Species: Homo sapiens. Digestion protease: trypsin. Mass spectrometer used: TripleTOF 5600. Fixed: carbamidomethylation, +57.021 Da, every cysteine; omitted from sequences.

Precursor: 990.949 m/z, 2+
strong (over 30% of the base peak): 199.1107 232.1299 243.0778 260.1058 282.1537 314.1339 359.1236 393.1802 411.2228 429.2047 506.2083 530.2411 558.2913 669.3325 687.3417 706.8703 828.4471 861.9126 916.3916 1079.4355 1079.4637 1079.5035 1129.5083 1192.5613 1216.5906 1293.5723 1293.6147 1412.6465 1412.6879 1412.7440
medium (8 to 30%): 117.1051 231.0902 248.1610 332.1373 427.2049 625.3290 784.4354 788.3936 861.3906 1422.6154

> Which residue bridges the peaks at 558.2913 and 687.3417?
The observed gap, 129.0504, agrees with the residue mass of glutamate (E), 129.0426.

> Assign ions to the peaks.
y2 +TK: 248.1610
y3 +Y: 411.2228
y4 +F: 558.2913
y5 +E: 687.3417
y7 +ND: 916.3916
y8 +Y: 1079.4637
y9 +I: 1192.5613
y10 +T: 1293.6147
y11 +E: 1422.6154
y14^2 +PTT: 861.3906
b2 +VC: 260.1058
y5-H2O: 669.3325
int. PTTET: 530.2411

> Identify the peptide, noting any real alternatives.
VCPTTETIYNDEFYTK
Assignment confidence: 0.99

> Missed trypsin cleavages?
No missed cleavages.

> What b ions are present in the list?
b2.